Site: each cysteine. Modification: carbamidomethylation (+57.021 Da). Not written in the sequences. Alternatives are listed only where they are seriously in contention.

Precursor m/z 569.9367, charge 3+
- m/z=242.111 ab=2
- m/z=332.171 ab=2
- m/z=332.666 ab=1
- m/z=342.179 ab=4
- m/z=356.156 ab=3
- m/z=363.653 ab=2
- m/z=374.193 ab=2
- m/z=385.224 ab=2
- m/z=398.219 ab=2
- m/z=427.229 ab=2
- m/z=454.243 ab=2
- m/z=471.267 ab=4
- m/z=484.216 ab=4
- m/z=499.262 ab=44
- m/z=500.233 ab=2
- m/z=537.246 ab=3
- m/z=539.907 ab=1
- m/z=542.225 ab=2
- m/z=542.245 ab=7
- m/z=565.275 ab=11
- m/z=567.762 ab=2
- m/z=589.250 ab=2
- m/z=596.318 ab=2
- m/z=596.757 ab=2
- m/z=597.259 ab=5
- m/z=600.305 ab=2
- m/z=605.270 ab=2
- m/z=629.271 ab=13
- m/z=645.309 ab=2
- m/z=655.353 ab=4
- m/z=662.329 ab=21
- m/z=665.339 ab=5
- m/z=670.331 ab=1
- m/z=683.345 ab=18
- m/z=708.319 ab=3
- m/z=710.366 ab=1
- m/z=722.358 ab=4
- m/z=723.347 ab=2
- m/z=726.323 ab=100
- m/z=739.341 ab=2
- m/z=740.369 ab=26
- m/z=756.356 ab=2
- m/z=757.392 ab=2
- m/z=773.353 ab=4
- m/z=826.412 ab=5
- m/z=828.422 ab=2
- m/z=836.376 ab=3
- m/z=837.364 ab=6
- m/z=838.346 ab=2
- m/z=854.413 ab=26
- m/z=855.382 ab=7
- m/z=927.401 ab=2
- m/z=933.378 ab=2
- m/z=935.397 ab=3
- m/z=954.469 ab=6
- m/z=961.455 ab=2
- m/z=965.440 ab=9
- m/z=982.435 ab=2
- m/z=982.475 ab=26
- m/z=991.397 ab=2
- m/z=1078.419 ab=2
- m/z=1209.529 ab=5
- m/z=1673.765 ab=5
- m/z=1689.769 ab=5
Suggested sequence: DRLNPSGNQPSGRM[+15.9949]Y (0.99)
Modifications: oxidation on M14
Chemical formula: C69H110N24O25S
Mass error: +5.1 ppm
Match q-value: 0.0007
Observed mass: 1706.788 Da
Matched peaks:
342.179,b_6++
356.156,NPSG internal
385.224,b_3
471.267,a_4
484.216,PSGNQ internal
499.262,b_4
542.245,y_4
565.275,y_5-CH4SO
596.318,b_5
596.757,y_11-NH3++
605.270,y_11++
629.271,y_5
655.353,a_6
662.329,y_6-CH4SO
665.339,b_6-H2O
683.345,b_6
708.319,y_6-H2O
722.358,b_7-H2O
723.347,b_7-NH3
726.323,y_6
740.369,b_7
826.412,a_8
836.376,y_7-H2O
837.364,y_7-NH3
854.413,b_8
961.455,y_9-CH4SO
965.440,b_9-NH3
982.475,b_9
1209.529,y_11

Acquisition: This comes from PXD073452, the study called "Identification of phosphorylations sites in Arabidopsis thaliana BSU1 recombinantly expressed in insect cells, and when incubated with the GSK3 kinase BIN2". The biological source of the sample is Arabidopsis thaliana. Proteins were subjected to digestion with chymotrypsin.